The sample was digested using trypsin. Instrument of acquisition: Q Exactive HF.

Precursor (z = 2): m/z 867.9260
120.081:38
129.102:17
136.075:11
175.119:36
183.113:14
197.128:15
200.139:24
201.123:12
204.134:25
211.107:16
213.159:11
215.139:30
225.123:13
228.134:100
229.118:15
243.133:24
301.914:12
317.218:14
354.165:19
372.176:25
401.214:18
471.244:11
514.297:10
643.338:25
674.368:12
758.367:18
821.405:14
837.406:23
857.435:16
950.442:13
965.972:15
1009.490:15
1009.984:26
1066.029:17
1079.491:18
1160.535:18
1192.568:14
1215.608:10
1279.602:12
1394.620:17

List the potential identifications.
INLDSLEEM(+15.99)LDELGK (0.99)

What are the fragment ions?
204.13 → y2
317.22 → y3
674.37 → y6
821.41 → y7
950.44 → y8
1079.49 → y9
1192.57 → y10
1279.60 → y11
1394.62 → y12
228.13 → b2
129.10 → y1-H2O
1215.61 → y11-CH4SO
211.11 → b2-NH3
200.14 → a2
354.17 → int LEE-H2O
372.18 → int LEE
471.24 → int LDEL

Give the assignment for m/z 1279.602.
m/z 1279.602 is labelled y11, which refers to the last 11 residues (SLEEMLDELGK), charge 1+.